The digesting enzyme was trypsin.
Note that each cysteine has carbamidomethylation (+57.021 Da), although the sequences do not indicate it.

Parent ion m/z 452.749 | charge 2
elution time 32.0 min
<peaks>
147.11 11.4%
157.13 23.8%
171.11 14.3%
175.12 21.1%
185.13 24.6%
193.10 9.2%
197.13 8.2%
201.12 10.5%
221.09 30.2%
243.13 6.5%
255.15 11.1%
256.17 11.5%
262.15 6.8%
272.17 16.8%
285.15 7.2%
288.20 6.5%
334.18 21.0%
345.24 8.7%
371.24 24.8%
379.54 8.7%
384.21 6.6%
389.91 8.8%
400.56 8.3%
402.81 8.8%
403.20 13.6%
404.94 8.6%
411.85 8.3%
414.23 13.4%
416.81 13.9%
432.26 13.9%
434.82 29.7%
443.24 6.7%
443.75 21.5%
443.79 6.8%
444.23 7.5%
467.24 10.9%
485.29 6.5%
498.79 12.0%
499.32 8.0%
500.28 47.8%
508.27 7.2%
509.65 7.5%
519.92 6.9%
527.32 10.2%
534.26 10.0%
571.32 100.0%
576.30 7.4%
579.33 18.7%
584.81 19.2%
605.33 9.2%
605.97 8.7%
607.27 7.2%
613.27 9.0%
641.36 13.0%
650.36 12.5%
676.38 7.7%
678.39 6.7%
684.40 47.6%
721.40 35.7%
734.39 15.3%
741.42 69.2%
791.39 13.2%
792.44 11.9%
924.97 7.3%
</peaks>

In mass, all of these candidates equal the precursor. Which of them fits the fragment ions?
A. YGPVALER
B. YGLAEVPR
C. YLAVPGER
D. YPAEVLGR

Answer: B (YGLAEVPR). Count of matched b and y ions: 4 for A, 10 for B, 2 for C and 2 for D.

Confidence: 99%
Ion assignments: [(175.12, "y1"), (272.17, "y2"), (371.24, "y3"), (500.28, "y4"), (571.32, "y5"), (684.40, "y6"), (741.42, "y7"), (221.09, "b2"), (334.18, "b3"), (534.26, "b5"), (255.15, "y2-NH3"), (193.10, "a2"), (444.23, "p-NH3++"), (157.13, "int. LA-CO"), (171.11, "int. GL"), (185.13, "int. LA"), (197.13, "int. VP")]